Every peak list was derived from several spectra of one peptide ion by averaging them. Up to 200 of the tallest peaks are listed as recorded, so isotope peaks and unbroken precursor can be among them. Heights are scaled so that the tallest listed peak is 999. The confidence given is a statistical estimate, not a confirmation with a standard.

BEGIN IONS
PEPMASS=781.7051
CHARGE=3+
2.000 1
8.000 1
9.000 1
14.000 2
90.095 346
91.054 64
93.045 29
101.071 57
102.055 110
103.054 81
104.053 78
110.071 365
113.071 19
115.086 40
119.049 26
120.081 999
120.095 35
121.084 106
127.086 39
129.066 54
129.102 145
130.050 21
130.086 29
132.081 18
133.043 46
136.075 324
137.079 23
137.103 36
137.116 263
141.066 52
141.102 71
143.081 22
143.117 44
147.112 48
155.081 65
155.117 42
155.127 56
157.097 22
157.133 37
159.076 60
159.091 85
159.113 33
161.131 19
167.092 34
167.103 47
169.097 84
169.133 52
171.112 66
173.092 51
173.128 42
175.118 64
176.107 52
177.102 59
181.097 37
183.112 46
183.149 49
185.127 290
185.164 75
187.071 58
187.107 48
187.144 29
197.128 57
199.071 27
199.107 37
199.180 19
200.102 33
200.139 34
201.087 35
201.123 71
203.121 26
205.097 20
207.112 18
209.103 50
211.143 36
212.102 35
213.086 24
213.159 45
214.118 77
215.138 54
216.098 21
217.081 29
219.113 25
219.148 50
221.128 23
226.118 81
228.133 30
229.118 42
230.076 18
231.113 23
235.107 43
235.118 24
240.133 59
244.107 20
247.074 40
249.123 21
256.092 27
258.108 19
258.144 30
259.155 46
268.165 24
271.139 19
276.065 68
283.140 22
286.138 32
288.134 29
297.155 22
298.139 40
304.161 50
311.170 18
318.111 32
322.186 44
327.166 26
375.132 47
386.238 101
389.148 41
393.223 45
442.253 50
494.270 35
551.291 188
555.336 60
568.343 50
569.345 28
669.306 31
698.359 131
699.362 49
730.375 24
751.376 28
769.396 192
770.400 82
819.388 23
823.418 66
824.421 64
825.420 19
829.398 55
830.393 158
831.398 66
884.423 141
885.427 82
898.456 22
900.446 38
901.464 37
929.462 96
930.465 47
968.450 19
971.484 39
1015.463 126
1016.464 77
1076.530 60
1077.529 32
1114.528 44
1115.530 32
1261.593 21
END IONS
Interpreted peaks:
205.097,y2-17^2
209.103,b4-17^2
669.306,b11-18^2
375.132,internal C[Carbamidomethyl]DV
389.148,internal LC[Carbamidomethyl]D
104.053,imm. M
110.071,imm. H
120.081,imm. F
133.043,imm. C(cam)
136.075,imm. Y
121.084,imm. F isotope
137.079,imm. Y isotope
Possible identities:
  KYAALC[Carbamidomethyl]DVFVM[Carbamidomethyl]DAFGTAH[Carbamidomethyl]R[Carbamidomethyl], 40%
  AHTTMLQVDAPYSDGRMFFR, 15%
  KYAALC[Carbamidomethyl]DVFVM[Carbamidomethyl]D[Carbamidomethyl]AFGTAHR[Carbamidomethyl], 10%
  KYAALC[Carbamidomethyl]D[Carbamidomethyl]VFVM[Carbamidomethyl]DAFGTAHR[Carbamidomethyl], 5%

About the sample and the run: The sample under study is from Escherichia coli. The technique used to fragment the peptides was HCD.